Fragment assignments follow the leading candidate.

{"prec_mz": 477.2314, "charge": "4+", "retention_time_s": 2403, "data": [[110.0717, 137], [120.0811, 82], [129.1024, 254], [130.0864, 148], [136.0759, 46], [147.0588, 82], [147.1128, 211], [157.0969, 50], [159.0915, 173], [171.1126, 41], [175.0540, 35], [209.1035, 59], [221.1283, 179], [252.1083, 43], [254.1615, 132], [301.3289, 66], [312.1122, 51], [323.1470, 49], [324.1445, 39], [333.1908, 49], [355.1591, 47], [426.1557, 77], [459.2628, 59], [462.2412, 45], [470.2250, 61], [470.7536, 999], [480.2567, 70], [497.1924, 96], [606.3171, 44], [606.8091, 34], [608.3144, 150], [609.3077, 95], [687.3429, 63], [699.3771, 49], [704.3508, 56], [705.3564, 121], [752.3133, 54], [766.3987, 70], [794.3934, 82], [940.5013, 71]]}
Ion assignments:
147.1128,y1+
333.1908,y2+
687.3429,y5+
940.5013,y7+
470.7536,y7++
606.3171,y10++
705.3564,y12++
175.0540,b2+
497.1924,b5+
752.3133,b8+
129.1024,y1-H2O+
130.0864,y1-NH3+
462.2412,y7-NH3++
147.0588,a2+
157.0969,GV internal
209.1035,AH internal
252.1083,HN internal
254.1615,PR internal
312.1122,CAH internal
323.1470,AHN internal
355.1591,PEQ internal
426.1557,CAHN internal
470.2250,PTGVD internal
480.2567,PRPE internal
608.3144,PRPEQ internal
794.3934,PRPEQW internal
110.0717,imm H
159.0915,imm W
Candidates:
1. ACAHNPTGVDPRPEQWK [almost certain]
Modifications: none; Formula: C82H124N26O25S; Monoisotopic mass: 1904.8952 Da; Matched intensity: 81%; Bond coverage: 8 of 16; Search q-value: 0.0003; From protein: Aspartate aminotransferase, mitochondrial (Got2, P05202); Protein positions: 211-227; Measured neutral mass: 1904.896 Da; Order not shown by the fragments: A1-C2, A3-N5, P6-T7, V9-D10, P11-R12, P13-Q15

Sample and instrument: Sample species: Mus musculus. The sample: strain: C57BL/10J; extract: SDS lysate, MED FASP LysC and trypsin digest. Protein cleavage by trypsin. Measured on Q Exactive HF (HCD).